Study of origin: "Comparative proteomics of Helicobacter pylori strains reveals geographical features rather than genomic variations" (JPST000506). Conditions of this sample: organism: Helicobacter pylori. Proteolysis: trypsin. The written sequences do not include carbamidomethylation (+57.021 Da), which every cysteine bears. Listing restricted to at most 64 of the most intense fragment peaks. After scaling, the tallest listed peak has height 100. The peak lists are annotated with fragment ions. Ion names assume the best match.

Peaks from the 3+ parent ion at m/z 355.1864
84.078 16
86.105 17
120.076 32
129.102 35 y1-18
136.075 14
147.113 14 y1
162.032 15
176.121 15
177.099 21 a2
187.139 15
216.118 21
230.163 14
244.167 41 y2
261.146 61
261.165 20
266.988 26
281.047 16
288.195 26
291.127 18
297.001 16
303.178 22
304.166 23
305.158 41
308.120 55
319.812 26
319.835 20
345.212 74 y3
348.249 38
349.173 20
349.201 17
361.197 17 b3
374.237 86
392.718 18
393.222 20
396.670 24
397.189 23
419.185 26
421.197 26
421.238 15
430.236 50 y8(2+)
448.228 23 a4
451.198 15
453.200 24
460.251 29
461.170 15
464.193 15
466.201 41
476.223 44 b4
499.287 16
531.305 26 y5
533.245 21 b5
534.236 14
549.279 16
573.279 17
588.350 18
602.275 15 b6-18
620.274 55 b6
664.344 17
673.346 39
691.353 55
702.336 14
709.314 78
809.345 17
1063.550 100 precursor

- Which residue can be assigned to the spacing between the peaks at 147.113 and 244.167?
  Taking the difference yields 97.054, in agreement with proline (P), residue mass 97.053.

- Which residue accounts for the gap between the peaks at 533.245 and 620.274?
  Delta = 87.029; match: serine (S) (residue mass 87.032).

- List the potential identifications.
  GFRN[Deamidated]GSVTPK [98%]

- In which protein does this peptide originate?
  Outer membrane protein assembly factor BamA (bamA, O25369, Helicobacter pylori), residues 770 to 779.

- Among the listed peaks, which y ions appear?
  y1, y2, y3, y5 and y8.